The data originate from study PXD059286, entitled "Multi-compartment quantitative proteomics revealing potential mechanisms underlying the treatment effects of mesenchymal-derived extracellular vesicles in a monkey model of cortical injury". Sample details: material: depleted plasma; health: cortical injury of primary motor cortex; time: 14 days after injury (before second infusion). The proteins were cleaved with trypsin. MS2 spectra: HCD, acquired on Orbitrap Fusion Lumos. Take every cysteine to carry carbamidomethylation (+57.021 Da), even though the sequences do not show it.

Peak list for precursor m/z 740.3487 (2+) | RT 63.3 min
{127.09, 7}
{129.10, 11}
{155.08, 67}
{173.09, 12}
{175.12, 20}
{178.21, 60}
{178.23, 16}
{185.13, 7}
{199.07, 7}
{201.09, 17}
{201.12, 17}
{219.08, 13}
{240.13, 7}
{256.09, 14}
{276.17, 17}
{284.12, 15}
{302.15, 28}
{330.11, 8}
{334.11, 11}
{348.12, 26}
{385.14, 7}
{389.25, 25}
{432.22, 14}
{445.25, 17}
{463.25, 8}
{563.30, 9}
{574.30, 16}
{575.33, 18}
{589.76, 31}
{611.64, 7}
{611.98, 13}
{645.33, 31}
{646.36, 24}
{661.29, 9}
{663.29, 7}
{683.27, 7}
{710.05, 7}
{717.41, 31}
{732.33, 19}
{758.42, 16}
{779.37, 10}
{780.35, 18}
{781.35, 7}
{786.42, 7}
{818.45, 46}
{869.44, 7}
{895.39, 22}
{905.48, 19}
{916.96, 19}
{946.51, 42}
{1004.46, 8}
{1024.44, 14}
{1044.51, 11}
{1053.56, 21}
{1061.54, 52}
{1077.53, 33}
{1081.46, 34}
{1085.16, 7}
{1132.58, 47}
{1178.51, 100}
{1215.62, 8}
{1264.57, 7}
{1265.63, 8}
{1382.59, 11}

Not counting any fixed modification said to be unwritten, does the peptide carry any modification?
Yes, it carries oxidation on M3.

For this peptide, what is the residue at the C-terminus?
The residue is arginine (R).

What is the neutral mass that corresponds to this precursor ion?
M = (m/z − 1.00728) × 2 = 1478.683 Da.

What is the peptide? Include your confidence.
AEM[Oxidation]ADQTAAWLTR 99%

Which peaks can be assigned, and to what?
173.09 [a2], 175.12 [y1], 201.09 [b2], 276.17 [y2], 284.12 [b3-64], 330.11 [b3-18], 334.11 [int M[Oxidation]AD], 348.12 [b3], 389.25 [y3], 575.33 [y4], 646.36 [y5], 717.41 [y6], 818.45 [y7], 946.51 [y8], 1044.51 [y9-17], 1061.54 [y9], 1132.58 [y10], 1215.62 [y11-64]

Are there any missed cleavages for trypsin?
No missed cleavages.

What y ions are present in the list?
y1, y2, y3, y4, y5, y6, y7, y8, y9 and y10.

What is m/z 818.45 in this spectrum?
That's y7 at m/z 818.45, in other words the last 7 residues (TAAWLTR), charge 1+.